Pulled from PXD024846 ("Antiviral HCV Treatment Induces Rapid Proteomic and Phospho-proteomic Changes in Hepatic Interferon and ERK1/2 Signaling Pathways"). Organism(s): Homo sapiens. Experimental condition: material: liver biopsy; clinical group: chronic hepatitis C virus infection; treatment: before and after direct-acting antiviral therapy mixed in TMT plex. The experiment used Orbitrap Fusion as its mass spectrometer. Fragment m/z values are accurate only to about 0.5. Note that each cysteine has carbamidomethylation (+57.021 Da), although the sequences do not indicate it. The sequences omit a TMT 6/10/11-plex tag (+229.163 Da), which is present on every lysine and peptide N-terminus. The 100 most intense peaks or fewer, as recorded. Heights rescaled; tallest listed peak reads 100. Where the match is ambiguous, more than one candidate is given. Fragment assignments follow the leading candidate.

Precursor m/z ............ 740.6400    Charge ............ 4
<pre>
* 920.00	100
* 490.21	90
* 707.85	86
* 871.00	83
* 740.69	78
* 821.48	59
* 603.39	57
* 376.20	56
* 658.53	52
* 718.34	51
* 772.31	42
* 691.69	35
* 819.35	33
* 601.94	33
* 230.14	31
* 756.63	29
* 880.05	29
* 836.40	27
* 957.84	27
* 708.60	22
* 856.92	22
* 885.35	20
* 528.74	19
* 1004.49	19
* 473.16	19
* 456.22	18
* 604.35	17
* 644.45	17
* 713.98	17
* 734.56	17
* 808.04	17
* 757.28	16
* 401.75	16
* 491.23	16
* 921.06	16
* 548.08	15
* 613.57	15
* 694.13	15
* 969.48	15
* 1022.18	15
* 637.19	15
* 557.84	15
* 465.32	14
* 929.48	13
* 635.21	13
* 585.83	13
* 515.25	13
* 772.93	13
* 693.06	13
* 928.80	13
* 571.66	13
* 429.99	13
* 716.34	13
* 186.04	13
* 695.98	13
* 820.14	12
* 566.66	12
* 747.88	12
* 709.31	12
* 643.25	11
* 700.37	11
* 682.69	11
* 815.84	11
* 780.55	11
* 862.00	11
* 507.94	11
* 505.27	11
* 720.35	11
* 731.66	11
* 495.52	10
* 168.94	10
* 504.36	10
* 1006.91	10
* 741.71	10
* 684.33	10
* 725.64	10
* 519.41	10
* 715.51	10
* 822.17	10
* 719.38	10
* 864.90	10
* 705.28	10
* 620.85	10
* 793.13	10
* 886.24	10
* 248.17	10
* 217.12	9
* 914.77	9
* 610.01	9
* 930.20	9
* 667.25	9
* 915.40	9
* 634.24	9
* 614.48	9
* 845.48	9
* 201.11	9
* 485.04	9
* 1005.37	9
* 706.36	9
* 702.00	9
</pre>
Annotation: y1 +K (376.20); y2 +N (490.21); y3 +L (603.39); y4 +D (718.34); y5 +T (819.35); y7 +GQ (1004.49); b12++ (821.48); b13++ +A (856.92); b14++ +G (885.35); b17++ +SVG (1006.91); y4-H2O (700.37); b9-H3PO4++ (601.94); b10-H3PO4++ (658.53); b12-H3PO4++ (772.31); b13-H3PO4++ (808.04); b14-H3PO4++ (836.40); b15-H3PO4++ (880.05); b15-H2O++ (920.00); b11-H3PO4++ or b10++ (707.85); y2 M+1 (491.23); y3 M+1 (604.35); y4 M+1 (719.38); y7 M+1 (1005.37)
Top hit: QGHRPLSQS(+79.97)IVEAGSVGQTDLNK - 50% / QGHRPLS(+79.97)QSIVEAGSVGQTDLNK - 45%
Positional isomers that this scan does not fully resolve.
Taxon: Homo sapiens